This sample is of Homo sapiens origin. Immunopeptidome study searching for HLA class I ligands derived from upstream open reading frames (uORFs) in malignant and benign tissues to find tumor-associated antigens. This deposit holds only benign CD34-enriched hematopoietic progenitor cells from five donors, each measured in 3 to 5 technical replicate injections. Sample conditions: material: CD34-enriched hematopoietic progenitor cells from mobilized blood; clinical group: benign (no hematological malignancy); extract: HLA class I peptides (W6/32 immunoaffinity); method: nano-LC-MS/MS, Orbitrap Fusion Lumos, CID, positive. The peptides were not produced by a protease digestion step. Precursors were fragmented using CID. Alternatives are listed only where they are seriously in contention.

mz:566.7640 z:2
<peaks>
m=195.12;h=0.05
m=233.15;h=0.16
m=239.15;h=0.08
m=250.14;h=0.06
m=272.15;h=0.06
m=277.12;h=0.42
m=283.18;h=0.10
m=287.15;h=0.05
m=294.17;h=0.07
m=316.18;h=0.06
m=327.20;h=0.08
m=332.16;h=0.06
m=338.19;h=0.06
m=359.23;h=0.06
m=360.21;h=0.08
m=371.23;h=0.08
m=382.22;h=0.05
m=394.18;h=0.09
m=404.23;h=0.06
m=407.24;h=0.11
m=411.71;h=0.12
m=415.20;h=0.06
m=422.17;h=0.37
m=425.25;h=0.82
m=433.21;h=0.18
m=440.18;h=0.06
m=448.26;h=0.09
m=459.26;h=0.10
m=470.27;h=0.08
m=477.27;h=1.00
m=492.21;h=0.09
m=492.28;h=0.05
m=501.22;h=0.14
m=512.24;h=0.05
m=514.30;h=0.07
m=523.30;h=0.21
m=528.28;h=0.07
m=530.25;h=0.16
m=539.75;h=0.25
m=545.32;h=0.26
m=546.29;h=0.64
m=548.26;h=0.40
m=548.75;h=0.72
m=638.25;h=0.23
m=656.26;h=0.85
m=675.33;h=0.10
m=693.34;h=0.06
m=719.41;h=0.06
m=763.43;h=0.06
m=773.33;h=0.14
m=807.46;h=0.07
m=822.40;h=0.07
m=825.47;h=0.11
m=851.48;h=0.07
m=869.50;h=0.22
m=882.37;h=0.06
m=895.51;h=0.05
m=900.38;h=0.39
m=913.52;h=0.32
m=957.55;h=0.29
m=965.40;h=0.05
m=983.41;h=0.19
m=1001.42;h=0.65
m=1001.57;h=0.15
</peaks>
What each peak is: 233.15 y2 +TI | 477.27 y4 +PF | 693.34 y6 +ES | 440.18 b3 +EYF | 656.26 b5 +ES | 900.38 b7 +PF | 1001.42 b8 +T | 459.26 y4-H2O | 546.29 y5-H2O | 675.33 y6-H2O | 822.40 y7-H2O | 422.17 b3-H2O | 638.25 b5-H2O | 882.37 b7-H2O | 983.41 b8-H2O | 277.12 internal-FE | 332.16 internal-SPF | 433.21 internal-SPFT
Call: EYFESPFTI - 99%
Modifications: none
Molecular formula: C55H73N9O17
Calculated mass: 1131.5124 Da
Mass error: +0.9 ppm
Share of listed intensity explained: 47%
Backbone bonds with an ion: 4 of 8
Organism: Homo sapiens
Observed mass: 1131.513 Da
Order not fixed by the main ion series: E1-F3, E4-S5, P6-F7